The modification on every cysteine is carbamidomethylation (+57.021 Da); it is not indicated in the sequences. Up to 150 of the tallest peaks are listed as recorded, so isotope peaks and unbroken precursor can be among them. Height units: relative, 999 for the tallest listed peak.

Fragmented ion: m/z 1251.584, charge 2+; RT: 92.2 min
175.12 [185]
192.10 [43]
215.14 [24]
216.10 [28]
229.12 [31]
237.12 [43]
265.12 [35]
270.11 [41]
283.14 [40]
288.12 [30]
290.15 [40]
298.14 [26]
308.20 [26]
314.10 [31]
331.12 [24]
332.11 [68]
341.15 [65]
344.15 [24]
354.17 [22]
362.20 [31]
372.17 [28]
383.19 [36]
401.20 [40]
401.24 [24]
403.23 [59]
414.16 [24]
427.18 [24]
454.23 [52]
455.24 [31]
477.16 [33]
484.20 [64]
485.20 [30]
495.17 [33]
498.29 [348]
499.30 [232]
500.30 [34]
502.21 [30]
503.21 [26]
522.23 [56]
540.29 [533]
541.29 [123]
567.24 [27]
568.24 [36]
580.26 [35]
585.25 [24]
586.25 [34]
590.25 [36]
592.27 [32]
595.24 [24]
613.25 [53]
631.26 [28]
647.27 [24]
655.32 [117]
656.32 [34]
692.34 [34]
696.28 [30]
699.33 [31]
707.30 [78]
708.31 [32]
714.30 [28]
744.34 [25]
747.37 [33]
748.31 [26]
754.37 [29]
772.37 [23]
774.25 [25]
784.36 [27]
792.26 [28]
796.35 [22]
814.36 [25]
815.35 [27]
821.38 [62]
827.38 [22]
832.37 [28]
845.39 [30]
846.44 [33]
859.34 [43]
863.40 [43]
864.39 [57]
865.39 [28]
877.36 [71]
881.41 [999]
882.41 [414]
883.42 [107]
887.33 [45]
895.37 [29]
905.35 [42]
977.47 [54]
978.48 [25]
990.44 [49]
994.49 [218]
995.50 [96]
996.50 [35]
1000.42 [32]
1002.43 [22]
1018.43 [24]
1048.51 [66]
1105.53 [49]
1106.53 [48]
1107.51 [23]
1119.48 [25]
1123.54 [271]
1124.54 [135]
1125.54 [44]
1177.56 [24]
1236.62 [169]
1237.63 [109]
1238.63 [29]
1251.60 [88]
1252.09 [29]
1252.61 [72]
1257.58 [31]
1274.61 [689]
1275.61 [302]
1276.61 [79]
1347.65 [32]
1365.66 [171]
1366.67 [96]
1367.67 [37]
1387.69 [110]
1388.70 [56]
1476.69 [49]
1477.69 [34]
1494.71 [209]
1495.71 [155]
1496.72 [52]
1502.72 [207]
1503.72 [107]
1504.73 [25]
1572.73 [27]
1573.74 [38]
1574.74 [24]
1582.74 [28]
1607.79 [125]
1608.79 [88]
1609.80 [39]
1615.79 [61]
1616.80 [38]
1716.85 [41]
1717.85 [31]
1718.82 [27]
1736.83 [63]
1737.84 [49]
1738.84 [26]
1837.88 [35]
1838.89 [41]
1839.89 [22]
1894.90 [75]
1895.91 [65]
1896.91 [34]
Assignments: 175.12 -> y1 +R, 290.15 -> y2 +D, 403.23 -> y3 +L, 540.29 -> y4 +H, 655.32 -> y5 +D, 784.36 -> y6 +E, 881.41 -> y7 +P, 994.49 -> y8 +I, 1123.54 -> y9 +E, 1236.62 -> y10 +I, 1365.66 -> y11 +E, 1494.71 -> y12 +E, 1607.79 -> y13 +I, 1736.83 -> y14 +E, 1837.88 -> y15 +T, 1894.90 -> y16 +G, 265.12 -> b2 +YT, 495.17 -> b4 +N[+0.9840]D, 895.37 -> b8, 863.40 -> y7-H2O, 864.39 -> y7-NH3, 977.47 -> y8-NH3, 1105.53 -> y9-H2O, 1347.65 -> y11-H2O, 1476.69 -> y12-H2O, 477.16 -> b4-H2O, 590.25 -> b5-H2O, 647.27 -> b6-H2O, 748.31 -> b7-H2O, 877.36 -> b8-H2O, 990.44 -> b9-H2O, 1119.48 -> b10-H2O, 237.12 -> a2, 229.12 -> DL internal, 270.11 -> GTE-H2O internal, 288.12 -> GTE internal, 314.10 -> TN[+0.9840]D-H2O internal, 332.11 -> TN[+0.9840]D internal, 344.15 -> N[+0.9840]DL internal, 354.17 -> EIE-H2O internal, 372.17 -> EIE internal, 401.20 -> LGTE internal, 592.27 -> PEDHL internal, 707.30 -> PEDHLD internal, 541.29 -> y4 iso1, 656.32 -> y5 iso1, 708.31 -> PEDHLD internal iso1, 865.39 -> y7-NH3 iso1, 882.41 -> y7 iso1, 883.42 -> y7 iso2, 978.48 -> y8-NH3 iso1, 995.50 -> y8 iso1, 996.50 -> y8 iso2, 1106.53 -> y9-H2O iso1, 1124.54 -> y9 iso1, 1125.54 -> y9 iso2, 1237.63 -> y10 iso1, 1238.63 -> y10 iso2, 1366.67 -> y11 iso1, 1367.67 -> y11 iso2, 1477.69 -> y12-H2O iso1, 1495.71 -> y12 iso1, 1496.72 -> y12 iso2, 1608.79 -> y13 iso1, 1609.80 -> y13 iso2, 1737.84 -> y14 iso1, 1738.84 -> y14 iso2, 1838.89 -> y15 iso1, 1839.89 -> y15 iso2, 1895.91 -> y16 iso1, 1896.91 -> y16 iso2
Interpretation: YTN[+0.9840]DLGTEIEEIEIPEDHLDR [very strong]
Formula: C107H164N26O43 | Cleavages seen: 18 of 20 | Residues the ladder does not order: Y1-T2, N3-D4

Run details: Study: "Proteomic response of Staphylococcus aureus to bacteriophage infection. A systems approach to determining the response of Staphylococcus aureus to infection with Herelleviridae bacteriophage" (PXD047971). Organism(s): Staphylococcus aureus. The study asks how a phage-resistant clinical Staphylococcus aureus strain of sequence type 239 responds to infection with a Herelleviridae phage. Exponential cultures were either infected with phage vB_SauM-515A1 at MOI 10 or left uninfected for 30 min, in three biological replicates, and analysed by proteomics alongside transcriptomics. Sample details: strain: SA191REV (sequence type 239); material: cells; medium: LB. Proteins were digested with trypsin. The instrument used was Q Exactive HF.